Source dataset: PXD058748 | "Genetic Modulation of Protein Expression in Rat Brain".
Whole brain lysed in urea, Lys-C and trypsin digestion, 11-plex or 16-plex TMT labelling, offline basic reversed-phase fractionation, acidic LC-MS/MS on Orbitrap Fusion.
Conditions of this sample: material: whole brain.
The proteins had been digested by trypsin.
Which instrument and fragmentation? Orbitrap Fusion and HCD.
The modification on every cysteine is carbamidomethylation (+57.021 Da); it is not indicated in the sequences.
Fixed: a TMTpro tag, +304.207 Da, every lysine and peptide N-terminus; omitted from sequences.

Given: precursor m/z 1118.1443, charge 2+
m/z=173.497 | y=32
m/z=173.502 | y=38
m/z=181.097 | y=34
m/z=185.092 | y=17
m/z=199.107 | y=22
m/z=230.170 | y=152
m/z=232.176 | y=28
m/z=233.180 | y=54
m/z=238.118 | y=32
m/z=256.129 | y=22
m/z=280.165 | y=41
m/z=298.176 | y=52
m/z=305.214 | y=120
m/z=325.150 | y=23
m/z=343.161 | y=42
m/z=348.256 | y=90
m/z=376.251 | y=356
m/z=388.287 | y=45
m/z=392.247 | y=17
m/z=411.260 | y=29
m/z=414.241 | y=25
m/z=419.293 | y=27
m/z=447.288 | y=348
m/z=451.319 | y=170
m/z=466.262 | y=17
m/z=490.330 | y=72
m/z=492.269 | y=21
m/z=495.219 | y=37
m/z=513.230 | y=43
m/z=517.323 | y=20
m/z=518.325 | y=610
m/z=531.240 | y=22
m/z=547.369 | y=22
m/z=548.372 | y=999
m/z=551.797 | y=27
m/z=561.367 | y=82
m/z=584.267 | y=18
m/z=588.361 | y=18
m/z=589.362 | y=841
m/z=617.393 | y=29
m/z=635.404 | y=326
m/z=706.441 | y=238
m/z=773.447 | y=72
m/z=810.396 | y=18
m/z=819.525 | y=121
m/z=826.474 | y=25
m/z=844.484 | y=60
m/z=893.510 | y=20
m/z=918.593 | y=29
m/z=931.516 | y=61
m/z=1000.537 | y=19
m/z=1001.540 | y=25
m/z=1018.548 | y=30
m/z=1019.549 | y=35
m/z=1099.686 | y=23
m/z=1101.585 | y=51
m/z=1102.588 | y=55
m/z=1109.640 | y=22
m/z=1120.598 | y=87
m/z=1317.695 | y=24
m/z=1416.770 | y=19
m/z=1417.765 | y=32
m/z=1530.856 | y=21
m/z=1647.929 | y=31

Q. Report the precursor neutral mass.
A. M = (m/z − 1.00728) × 2 = 2234.274 Da.

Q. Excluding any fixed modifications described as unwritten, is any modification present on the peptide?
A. No reportable modification.

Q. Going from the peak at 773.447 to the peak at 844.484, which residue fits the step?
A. It works out to 71.037, which fits alanine (A) (residue mass 71.037).

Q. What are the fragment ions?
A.
451.319	y1
548.372	y2
635.404	y3
706.441	y4
819.525	y5
918.593	y6
376.251	b1
447.288	b2
518.325	b3
589.362	b4
773.447	b6
844.484	b7
931.516	b8
1018.548	b9
1317.695	b12
1416.770	b13
617.393	y3-H2O
826.474	b7-H2O
1000.537	b9-H2O
1101.585	b10-H2O
348.256	a1
419.293	a2
490.330	a3
561.367	a4
1109.640	p-NH3++
181.097	int(TP-H2O)
185.092	int(PS)
199.107	int(TP)
238.118	int(APS-H2O)
256.129	int(APS)
280.165	int(PTV-H2O)
298.176	int(PTV)
343.161	int(PSAS)
411.260	int(PTVI)
531.240	int(PSASST)
305.214	cleaved tag
1019.549	b9 isotope
1102.588	b10-H2O isotope
1417.765	b13 isotope

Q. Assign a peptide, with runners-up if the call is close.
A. AAAAPSASSTPTVIASPK - 0.99

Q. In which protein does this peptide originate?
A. Gamma-aminobutyric acid receptor subunit alpha-3 (Gabra3, P20236), residues 419 to 436.

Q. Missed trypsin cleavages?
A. The peptide contains none.